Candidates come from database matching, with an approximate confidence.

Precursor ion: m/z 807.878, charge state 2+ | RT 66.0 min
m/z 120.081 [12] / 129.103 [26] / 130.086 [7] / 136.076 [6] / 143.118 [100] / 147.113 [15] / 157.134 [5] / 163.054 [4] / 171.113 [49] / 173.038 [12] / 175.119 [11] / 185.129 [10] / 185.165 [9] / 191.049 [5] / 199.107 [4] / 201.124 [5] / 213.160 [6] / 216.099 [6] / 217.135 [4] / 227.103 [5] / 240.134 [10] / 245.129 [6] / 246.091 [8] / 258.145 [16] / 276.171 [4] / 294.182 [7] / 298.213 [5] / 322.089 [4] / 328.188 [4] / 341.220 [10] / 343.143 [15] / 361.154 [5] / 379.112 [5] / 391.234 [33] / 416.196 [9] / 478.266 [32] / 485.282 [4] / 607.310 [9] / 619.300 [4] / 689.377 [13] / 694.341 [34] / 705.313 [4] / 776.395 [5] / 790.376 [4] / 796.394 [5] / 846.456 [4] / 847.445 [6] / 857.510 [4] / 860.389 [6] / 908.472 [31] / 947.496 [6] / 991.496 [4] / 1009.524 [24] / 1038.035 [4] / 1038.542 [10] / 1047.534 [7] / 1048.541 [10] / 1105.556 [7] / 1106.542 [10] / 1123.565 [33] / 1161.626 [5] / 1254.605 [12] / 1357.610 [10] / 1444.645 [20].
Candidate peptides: {"GISCMNTTLSESPFK": "99%"}
Modified residues: none; Chemical formula: C68H111N17O24S2; Theoretical neutral mass: 1613.7429 Da; Explained intensity: 74%; Protein match: Inorganic pyrophosphatase (PPA1, Q15181); Position in protein: 239-253
Peak identities: 147.113 -> y1; 294.182 -> y2; 391.234 -> y3; 478.266 -> y4; 607.310 -> y5; 694.341 -> y6; 908.472 -> y8; 1009.524 -> y9; 1123.565 -> y10; 1254.605 -> y11; 1357.610 -> y12; 1444.645 -> y13; 171.113 -> b2; 258.145 -> b3; 361.154 -> b4; 129.103 -> y1-H2O; 130.086 -> y1-NH3; 276.171 -> y2-H2O; 1105.556 -> y10-H2O; 1106.542 -> y10-NH3; 240.134 -> b3-H2O; 343.143 -> b4-H2O; 143.118 -> a2; 163.054 -> internal SC-CO; 173.038 -> internal SC-H2O; 191.049 -> internal SC; 201.124 -> internal IS; 216.099 -> internal NT; 217.135 -> internal PF-CO; 245.129 -> internal PF; 246.091 -> internal MN; 322.089 -> internal SCM; 120.081 -> F immonium

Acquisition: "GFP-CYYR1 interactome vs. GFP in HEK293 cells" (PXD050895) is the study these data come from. Species of origin: Homo sapiens. Protease used: trypsin. MS instrument: Q Exactive HF-X | fragmentation: HCD.